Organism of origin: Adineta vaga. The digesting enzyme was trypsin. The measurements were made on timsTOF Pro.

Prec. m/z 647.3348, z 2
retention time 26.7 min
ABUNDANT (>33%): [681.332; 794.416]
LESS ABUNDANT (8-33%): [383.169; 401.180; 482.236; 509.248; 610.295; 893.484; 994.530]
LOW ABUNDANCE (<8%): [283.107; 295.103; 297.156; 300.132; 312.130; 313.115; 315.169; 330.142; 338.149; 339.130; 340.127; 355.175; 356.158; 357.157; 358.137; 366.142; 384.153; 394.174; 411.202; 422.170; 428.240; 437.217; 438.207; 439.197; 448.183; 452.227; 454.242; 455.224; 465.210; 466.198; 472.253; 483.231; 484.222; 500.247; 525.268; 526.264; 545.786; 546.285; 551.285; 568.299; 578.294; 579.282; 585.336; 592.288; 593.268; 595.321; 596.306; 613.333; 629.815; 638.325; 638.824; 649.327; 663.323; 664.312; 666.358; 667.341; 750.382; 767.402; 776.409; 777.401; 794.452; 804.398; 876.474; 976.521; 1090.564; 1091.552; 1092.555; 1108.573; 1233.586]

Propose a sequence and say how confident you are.
ANNTVLATGGYGR (0.99)

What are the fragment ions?
283.107 is b3-NH3 | 297.156 is internal NTV-H2O | 300.132 is b3 | 312.130 is internal NNT-H2O | 315.169 is internal NTV | 330.142 is internal NNT | 383.169 is b4-H2O | 384.153 is b4-NH3 | 401.180 is b4 | 452.227 is y4 | 472.253 is a5 | 482.236 is b5-H2O | 500.247 is b5 | 509.248 is y5 | 545.786 is y11-H2O^2 | 546.285 is y11-NH3^2 | 585.336 is a6 | 592.288 is y6-H2O | 593.268 is y6-NH3 | 595.321 is b6-H2O | 596.306 is b6-NH3 | 610.295 is y6 | 613.333 is b6 | 638.325 is prec-H2O^2 | 638.824 is prec-NH3^2 | 663.323 is y7-H2O | 664.312 is y7-NH3 | 666.358 is b7-H2O | 667.341 is b7-NH3 | 681.332 is y7 | 767.402 is b8-H2O | 776.409 is y8-H2O | 794.416 is y8 | 893.484 is y9 | 976.521 is y10-H2O | 994.530 is y10 | 1090.564 is y11-H2O | 1091.552 is y11-NH3 | 1092.555 is y11-NH3 iso1 | 1108.573 is y11

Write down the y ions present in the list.
y4, y5, y6, y7, y8, y9, y10 and y11.